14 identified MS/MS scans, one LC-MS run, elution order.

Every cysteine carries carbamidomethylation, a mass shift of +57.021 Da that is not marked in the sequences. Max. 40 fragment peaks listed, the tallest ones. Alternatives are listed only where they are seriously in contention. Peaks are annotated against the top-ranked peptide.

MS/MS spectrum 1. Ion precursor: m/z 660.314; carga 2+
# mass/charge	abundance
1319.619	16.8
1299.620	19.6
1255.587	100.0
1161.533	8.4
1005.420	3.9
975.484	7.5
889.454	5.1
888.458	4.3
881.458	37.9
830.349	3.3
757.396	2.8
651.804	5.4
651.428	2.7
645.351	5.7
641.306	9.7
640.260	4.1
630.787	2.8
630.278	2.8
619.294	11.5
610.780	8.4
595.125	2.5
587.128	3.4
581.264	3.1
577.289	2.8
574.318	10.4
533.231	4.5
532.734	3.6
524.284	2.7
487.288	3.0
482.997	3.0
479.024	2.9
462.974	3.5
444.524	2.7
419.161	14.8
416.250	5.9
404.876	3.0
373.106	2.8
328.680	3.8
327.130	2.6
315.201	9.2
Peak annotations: y(3) 315.201; b(4)-H2O 327.130; y(4) 416.250; y(5) 487.288; y(6) 574.318; y(12)++ 581.264; y(7) 645.351; precursor-NH3++ 651.804; y(9) 888.458; y(10) 975.484; b(11) 1005.420; y(12) 1161.533
Best hit: SAGESDQASATPAK (prob. 0.90)
Taxon: Caulobacter vibrioides

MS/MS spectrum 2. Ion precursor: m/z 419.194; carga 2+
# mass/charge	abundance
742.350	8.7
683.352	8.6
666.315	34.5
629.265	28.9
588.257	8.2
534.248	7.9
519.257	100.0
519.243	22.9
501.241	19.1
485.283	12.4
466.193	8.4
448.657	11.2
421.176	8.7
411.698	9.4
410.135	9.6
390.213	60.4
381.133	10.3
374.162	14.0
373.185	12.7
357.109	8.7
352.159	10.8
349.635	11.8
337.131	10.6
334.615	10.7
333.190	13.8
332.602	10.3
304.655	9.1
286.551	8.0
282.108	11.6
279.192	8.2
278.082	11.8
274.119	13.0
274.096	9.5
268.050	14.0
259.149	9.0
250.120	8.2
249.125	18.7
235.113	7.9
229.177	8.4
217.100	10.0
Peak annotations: y(3) 333.190; y(4)-NH3 373.185; y(4) 390.213; y(5)-H2O 501.241; y(5) 519.257; y(6) 666.315
Best hit: GNFEGASR (prob. 0.99)
Taxon: Caulobacter vibrioides

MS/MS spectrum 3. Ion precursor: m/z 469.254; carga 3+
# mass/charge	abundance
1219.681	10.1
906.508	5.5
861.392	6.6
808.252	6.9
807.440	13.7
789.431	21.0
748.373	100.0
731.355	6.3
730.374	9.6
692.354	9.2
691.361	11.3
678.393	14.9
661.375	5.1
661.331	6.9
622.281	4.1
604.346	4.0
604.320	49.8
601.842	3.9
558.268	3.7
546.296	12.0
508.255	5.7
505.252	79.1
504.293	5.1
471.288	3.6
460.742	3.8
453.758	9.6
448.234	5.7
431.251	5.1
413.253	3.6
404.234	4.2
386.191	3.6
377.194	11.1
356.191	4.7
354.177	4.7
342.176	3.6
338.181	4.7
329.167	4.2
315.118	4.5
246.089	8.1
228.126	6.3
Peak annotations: b(4)-H2O 354.177; y(7)++ 453.758; y(10)++ 546.296; y(5)-NH3 661.375; y(5) 678.393; y(6)-H2O 789.431; y(6) 807.440; y(7) 906.508; y(11) 1219.681
Best hit: DAKGGAVEFRVEK (prob. 0.90)
Taxon: Caulobacter vibrioides

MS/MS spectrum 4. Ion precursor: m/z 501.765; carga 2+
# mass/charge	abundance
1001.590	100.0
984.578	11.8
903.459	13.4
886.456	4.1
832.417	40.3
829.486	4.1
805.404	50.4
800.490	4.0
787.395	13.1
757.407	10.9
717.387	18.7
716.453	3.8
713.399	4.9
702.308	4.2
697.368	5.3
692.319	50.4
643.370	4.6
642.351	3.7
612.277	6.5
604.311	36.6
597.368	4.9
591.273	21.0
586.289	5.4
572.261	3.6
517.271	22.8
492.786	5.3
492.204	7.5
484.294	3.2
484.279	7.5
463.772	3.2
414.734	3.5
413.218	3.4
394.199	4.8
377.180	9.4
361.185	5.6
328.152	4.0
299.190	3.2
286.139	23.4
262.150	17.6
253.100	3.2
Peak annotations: b(3) 286.139; y(3) 361.185; y(5) 517.271; y(6)-H2O 586.289; y(6) 604.311; b(7) 642.351; y(7) 717.387; y(8) 832.417; y(9) 903.459
Best hit: VADLSGVDAR (prob. 0.99)
Taxon: Caulobacter vibrioides

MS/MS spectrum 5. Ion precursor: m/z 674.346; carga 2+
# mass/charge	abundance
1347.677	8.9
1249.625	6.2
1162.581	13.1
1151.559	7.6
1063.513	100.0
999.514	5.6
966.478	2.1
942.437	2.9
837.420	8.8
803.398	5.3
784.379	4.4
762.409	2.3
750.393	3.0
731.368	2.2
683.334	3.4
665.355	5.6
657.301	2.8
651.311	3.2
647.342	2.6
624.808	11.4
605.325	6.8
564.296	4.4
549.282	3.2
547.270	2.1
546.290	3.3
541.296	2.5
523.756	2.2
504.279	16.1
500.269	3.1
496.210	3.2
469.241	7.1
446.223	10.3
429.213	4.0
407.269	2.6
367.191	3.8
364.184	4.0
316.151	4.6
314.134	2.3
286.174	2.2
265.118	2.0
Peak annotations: b(2) 265.118; y(3) 316.151; b(3) 364.184; b(5)-H2O 546.290; b(5) 564.296; b(6)-H2O 647.342; b(6) 665.355; y(7) 683.334; b(7) 762.409; y(8) 784.379; y(10)-H2O 966.478; precursor 1347.677
Best hit: TYVTVTPAAQPAE (prob. 0.90)
Taxon: Caulobacter vibrioides
Probably co-isolated: SVVPESVM[Oxidation]PPYK (2+), giving b(3) 286.174; y(4) 504.279; y(5) 651.311; y(7) 837.420; y(9) 1063.513; y(10) 1162.581

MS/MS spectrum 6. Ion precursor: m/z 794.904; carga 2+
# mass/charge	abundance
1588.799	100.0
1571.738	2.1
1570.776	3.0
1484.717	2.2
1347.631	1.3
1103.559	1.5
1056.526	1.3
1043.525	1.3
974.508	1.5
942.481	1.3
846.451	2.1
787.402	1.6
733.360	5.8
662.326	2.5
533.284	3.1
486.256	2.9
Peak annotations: b(4) 486.256; y(4) 533.284; y(5) 662.326; y(6) 733.360; y(7) 846.451; y(8) 974.508; b(9) 1056.526; y(9) 1103.559; y(11) 1347.631; precursor 1588.799
Best hit: KIEDEQIAEWTAR (prob. 0.99)
Taxon: Caulobacter vibrioides

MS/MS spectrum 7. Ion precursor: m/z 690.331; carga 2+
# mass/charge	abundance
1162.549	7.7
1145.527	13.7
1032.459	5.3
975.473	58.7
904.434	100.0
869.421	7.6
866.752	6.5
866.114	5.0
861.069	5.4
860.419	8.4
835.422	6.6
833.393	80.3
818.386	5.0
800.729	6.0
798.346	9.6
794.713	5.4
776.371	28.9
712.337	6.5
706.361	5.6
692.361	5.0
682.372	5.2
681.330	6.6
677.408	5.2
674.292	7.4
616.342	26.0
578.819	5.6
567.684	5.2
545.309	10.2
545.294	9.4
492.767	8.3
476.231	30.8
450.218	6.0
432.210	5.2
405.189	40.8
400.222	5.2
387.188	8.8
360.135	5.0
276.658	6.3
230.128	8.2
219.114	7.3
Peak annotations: b(2) 219.114; CAQ internal 360.135; b(3)-H2O 387.188; y(3)-NH3 400.222; b(3) 405.189; b(4) 476.231; y(4) 545.309; y(5) 616.342; precursor-H2O++ 681.330; y(6) 776.371; y(7) 833.393; y(8) 904.434; y(9) 975.473
Best hit: AFWAAGCAQLER (prob. 0.99)
Taxon: Caulobacter vibrioides

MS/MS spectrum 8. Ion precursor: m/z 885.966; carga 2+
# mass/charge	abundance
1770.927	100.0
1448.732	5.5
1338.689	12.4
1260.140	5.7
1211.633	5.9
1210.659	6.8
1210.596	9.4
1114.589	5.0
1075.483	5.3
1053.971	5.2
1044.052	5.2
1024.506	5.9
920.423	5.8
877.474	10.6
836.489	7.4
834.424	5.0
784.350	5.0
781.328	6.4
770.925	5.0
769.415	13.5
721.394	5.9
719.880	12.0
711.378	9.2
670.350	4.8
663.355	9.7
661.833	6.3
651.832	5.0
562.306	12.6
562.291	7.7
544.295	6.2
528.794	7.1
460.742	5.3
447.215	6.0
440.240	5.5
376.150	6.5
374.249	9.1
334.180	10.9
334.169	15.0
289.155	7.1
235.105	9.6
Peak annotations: b(2) 235.105; b(3) 334.180; y(3) 374.249; y(7) 836.489; y(12) 1338.689; precursor 1770.927
Best hit: AYVVQTGDTMFAIAKR (prob. 0.90)
Taxon: Caulobacter vibrioides

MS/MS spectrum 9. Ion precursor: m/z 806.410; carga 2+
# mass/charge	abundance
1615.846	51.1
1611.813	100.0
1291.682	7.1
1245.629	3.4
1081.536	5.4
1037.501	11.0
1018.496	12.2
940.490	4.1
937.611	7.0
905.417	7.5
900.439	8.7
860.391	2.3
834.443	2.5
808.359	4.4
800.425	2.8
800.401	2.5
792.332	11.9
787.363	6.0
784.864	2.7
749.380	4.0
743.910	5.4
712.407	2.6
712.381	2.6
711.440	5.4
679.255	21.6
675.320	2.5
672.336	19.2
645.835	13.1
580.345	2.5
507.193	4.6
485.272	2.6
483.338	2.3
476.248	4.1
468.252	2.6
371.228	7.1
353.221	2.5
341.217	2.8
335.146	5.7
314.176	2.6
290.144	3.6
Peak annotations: y(2) 290.144; b(4) 476.248; y(6) 672.336; b(6) 712.381; y(7) 787.363; y(8) 900.439; b(8) 940.490; y(9) 1037.501; precursor 1611.813
Best hit: SFIQVHLDPVGEDR (prob. 0.90)
Taxon: Caulobacter vibrioides

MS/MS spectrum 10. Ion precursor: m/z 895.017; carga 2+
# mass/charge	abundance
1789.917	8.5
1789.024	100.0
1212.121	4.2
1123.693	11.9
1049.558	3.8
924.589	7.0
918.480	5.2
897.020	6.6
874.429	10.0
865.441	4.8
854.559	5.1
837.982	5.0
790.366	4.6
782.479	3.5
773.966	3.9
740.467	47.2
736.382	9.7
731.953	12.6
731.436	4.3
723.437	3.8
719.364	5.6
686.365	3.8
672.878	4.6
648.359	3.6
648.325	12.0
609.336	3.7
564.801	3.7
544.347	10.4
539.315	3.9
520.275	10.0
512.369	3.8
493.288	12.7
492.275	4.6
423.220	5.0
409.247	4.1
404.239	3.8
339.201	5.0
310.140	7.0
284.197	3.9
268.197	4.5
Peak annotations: b(3)-H2O 310.140; PIQ internal 339.201; PTPI internal 409.247; b(5)-H2O 520.275; y(5) 544.347; PIQAQA internal 609.336; b(6)-H2O 648.325; b(7)-H2O 719.364; y(7)-NH3 723.437; y(14)++ 731.436; y(7) 740.467; b(8) 865.441; b(9)-H2O 918.480; y(9) 924.589; b(10) 1049.558; y(11) 1123.693; precursor 1789.024
Best hit: EPTPIQAQAIPVVLQGK (prob. 0.90)
Taxon: Caulobacter vibrioides

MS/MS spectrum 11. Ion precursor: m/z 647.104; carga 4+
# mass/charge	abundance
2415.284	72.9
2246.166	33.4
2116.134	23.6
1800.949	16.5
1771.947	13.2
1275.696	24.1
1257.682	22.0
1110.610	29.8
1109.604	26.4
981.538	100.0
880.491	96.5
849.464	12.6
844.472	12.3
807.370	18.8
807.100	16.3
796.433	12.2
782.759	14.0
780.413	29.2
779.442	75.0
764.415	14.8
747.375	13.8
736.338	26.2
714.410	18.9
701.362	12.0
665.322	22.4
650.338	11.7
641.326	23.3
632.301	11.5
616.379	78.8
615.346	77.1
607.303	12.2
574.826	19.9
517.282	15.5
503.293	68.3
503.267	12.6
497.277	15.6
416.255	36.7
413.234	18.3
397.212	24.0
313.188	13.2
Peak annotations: y(7)-H2O++ 413.234; b(10)++ 503.267; y(5) 615.346; y(6) 714.410; y(10) 1110.610; y(23)++ 1257.682; y(19) 2116.134; y(22) 2415.284
Best hit: AVAVELDHGLLNDKPGLEVPTLER (prob. 0.90)
Taxon: Caulobacter vibrioides
Probably co-isolated: GAALTTYLSLAGR (2+), giving b(4) 313.188; y(5) 503.293; y(6) 616.379; y(7) 779.442; y(8) 880.491; y(9) 981.538

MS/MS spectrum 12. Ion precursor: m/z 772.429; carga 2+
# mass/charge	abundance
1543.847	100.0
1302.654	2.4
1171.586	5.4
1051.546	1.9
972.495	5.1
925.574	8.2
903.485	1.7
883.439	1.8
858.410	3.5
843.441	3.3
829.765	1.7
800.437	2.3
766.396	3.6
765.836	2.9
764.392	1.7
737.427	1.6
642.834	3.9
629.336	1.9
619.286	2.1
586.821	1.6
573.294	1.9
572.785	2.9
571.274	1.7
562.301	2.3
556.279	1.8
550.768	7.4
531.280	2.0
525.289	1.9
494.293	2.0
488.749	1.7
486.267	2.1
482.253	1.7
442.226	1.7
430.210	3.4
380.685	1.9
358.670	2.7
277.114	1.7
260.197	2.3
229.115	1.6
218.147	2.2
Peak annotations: y(2) 260.197; b(10)++ 550.768; b(5) 619.286; b(12)++ 642.834; b(8) 858.410; y(9) 925.574; b(11) 1171.586; precursor 1543.847
Best hit: ARFEDPAALEALLK (prob. 0.90)
Taxon: Caulobacter vibrioides

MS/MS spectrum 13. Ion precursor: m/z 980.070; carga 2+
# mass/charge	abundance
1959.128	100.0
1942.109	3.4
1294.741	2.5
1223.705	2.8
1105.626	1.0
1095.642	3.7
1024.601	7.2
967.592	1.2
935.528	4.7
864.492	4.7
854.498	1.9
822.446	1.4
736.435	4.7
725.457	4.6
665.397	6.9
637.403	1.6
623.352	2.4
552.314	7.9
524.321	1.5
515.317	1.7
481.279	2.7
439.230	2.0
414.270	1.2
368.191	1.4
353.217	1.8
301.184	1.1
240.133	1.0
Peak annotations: PAA internal 240.133; y(3) 301.184; b(4) 353.217; PAAQ internal 368.191; y(4) 414.270; PAAQA internal 439.230; b(5) 481.279; y(5) 515.317; a(6) 524.321; b(6) 552.314; a(7) 637.403; b(7) 665.397; y(7) 725.457; b(8) 736.435; y(8) 854.498; b(9) 864.492; b(10) 935.528; y(9) 967.592; y(10) 1024.601; y(11) 1095.642; b(12) 1105.626; y(12) 1223.705; y(13) 1294.741; precursor 1959.128
Best hit: LPAAQALAQAGLEPLTLGPK (prob. 0.99)
Taxon: Caulobacter vibrioides

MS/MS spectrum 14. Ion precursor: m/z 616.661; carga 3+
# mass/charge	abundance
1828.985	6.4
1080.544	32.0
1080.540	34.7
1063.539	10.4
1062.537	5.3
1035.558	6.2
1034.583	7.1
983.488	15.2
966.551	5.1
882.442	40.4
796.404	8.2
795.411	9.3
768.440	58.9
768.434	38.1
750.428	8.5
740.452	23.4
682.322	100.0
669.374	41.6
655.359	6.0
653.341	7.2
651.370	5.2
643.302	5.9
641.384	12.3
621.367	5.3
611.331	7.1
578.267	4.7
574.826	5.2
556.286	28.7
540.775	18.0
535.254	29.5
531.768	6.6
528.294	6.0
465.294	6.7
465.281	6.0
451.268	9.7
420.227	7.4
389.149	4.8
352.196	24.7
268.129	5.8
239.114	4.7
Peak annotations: TH internal 239.114; y(5)++ 268.129; ITH internal 352.196; DAMA internal 389.149; y(4) 420.227; THLV internal 451.268; ITHL internal 465.281; a(5) 528.294; y(10)-H2O++ 531.768; y(5) 535.254; y(10)++ 540.775; b(5) 556.286; b(11)-H2O++ 574.826; b(6)-H2O 651.370; b(6) 669.374; y(6) 682.322; b(7)-H2O 750.428; b(7) 768.440; y(7) 795.411; y(8) 882.442; b(9) 966.551; y(9) 983.488; b(10)-H2O 1035.558; y(10)-H2O 1062.537; y(10) 1080.540
Best hit: GFITHLVPTSIFDAMAK (prob. 0.99)
Taxon: Caulobacter vibrioides

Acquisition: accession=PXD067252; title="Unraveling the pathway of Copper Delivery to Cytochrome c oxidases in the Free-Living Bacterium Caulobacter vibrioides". The sample material stems from Caulobacter vibrioides NA1000. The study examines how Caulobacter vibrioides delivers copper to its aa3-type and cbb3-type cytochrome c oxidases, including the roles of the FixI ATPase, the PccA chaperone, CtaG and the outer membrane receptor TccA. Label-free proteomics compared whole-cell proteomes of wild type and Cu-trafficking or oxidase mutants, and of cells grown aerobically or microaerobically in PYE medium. The sample: strain: NA1000; material: whole cells. Digestion was done with trypsin. The instrument was timsTOF Pro.